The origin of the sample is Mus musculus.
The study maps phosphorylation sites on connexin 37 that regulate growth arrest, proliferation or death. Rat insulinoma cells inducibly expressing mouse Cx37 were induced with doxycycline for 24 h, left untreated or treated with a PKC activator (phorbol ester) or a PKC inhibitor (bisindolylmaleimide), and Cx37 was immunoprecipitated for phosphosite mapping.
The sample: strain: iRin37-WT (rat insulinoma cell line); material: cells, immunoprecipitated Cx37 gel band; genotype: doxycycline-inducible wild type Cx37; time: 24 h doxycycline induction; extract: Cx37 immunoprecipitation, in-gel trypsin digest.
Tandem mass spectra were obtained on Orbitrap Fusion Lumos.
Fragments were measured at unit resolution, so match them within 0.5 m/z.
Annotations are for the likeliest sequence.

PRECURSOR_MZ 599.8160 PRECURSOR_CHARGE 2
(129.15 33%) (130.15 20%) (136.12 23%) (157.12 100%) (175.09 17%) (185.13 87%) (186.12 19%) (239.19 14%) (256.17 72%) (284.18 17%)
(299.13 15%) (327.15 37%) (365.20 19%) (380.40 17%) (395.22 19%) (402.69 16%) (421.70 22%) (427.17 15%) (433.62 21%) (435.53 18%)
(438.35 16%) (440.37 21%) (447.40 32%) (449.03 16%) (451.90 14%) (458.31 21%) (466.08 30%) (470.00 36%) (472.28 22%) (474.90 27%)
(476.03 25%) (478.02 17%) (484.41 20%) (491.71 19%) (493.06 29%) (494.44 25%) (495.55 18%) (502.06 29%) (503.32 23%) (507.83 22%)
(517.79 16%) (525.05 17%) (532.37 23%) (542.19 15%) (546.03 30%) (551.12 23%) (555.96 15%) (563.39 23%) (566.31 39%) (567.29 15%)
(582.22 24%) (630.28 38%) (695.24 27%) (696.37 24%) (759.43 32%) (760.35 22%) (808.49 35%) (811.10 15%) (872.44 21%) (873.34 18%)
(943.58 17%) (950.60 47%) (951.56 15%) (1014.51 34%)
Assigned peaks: 365.20 is y3, 630.28 is y5, 759.43 is y6, 380.40 is y6++, 872.44 is y7, 943.58 is y8, 472.28 is y8++, 1014.51 is y9, 507.83 is y9++, 185.13 is b2, 256.17 is b3, 327.15 is b4, 440.37 is b5, 129.15 is y1-H2O, 157.12 is a2, 299.13 is a4
Putative peptide: ALAAIEHQM[Oxidation]AK (99%)
Elemental formula: C51H87N15O16S; Calculated monoisotopic mass: 1197.6176 Da; Mass error: -0.1 ppm; Cleavages seen: 6 of 10; Source protein: Gap junction alpha-4 protein (Gja4, P28235); Location: 126-136; Protein's organism: Mus musculus; Order not fixed by the main ion series: A1-L2, H7-Q8, M9-K11